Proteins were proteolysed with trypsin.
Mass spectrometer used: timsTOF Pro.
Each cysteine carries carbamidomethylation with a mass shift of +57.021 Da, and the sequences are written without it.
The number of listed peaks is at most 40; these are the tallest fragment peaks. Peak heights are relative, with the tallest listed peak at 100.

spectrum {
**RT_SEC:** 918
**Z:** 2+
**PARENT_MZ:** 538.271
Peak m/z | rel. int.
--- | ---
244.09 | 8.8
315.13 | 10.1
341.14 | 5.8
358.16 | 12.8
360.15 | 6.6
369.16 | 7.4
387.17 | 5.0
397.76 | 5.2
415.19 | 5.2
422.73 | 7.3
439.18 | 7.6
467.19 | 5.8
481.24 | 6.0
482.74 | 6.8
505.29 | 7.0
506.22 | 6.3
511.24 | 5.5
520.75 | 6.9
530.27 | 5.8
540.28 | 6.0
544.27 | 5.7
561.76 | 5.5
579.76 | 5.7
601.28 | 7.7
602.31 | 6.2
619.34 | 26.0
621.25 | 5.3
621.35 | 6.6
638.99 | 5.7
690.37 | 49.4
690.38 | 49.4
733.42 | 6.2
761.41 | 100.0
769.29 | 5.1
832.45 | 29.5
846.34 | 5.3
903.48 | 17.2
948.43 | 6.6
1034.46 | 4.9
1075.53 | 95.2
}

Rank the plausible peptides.
#1 GDAAAANSSLAK - 99%

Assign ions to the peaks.
y8 at 761.41, prec at 1075.53, y7 at 690.38, y9 at 832.45, y6 at 619.34, y10 at 903.48, b4 at 315.13, b3 at 244.09, y5 at 505.29, internal-ANSS at 360.15, y6-NH3 at 602.31

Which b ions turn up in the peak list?
b3 and b4.